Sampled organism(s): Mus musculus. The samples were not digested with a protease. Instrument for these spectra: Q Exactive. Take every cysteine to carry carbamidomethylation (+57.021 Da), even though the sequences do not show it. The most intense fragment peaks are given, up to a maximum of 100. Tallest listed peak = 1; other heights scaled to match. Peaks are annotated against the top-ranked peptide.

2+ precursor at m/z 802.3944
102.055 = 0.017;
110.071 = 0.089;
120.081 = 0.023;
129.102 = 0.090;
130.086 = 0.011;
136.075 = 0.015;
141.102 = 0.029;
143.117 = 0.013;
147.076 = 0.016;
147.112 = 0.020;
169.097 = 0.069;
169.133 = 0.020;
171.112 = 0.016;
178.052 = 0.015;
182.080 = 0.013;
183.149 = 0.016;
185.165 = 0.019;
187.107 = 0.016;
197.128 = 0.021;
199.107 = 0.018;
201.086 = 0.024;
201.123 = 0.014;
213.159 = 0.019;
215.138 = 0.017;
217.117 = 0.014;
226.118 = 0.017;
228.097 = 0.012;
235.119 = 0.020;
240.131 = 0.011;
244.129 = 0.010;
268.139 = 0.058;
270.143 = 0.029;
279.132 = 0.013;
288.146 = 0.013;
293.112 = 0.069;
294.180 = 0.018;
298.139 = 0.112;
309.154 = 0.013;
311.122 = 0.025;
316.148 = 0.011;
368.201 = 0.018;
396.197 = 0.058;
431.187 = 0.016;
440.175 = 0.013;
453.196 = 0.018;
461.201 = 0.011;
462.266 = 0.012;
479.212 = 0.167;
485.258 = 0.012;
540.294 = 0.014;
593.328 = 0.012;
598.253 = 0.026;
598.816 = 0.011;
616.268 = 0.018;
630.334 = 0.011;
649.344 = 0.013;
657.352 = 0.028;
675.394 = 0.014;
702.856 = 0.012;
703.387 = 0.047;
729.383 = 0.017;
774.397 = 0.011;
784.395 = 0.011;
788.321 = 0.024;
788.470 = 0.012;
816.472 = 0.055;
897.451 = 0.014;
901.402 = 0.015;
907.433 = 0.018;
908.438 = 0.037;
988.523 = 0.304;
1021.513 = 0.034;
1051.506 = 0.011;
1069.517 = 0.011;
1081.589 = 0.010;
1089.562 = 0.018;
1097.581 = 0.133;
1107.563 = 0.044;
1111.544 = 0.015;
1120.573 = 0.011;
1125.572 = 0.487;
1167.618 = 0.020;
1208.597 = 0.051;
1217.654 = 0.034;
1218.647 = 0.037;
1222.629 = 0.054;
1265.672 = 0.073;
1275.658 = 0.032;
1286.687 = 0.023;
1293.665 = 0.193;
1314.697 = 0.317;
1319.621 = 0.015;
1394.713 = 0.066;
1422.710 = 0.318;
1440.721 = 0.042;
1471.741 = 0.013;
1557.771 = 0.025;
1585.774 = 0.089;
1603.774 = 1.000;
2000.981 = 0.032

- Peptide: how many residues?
  The peptide is 14 residues long.

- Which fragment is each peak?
  * 182.080 = y1
* 311.122 = y2
* 479.212 = y4
* 616.268 = y5
* 788.321 = y7
* 901.402 = y8
* 1111.544 = y10
* 1208.597 = y11
* 268.139 = b2
* 396.197 = b3
* 703.387 = b6
* 816.472 = b7
* 988.523 = b9
* 1125.572 = b10
* 1222.629 = b11
* 1293.665 = b12
* 1422.710 = b13
* 293.112 = y2-18
* 461.201 = y4-18
* 598.253 = y5-18
* 1319.621 = y12-17
* 1107.563 = b10-18
* 1275.658 = b12-18
* 702.856 = b13-18^2
* 368.201 = a3
* 675.394 = a6
* 788.470 = a7
* 1097.581 = a10
* 1265.672 = a12
* 1394.713 = a13
* 1603.774 = p
* 141.102 = PA-28 internal
* 143.117 = LG-28 internal
* 169.097 = PA internal
* 171.112 = LG internal
* 201.086 = AE internal
* 226.118 = QP internal
* 235.119 = HP internal
* 298.139 = PAE internal
* 593.328 = PPLLGD internal
* 102.055 = imm. E
* 110.071 = imm. H
* 136.075 = imm. Y

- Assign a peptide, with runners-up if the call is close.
  - (-17.03)-QRQPPLLGDHPAEY (prob. 0.99)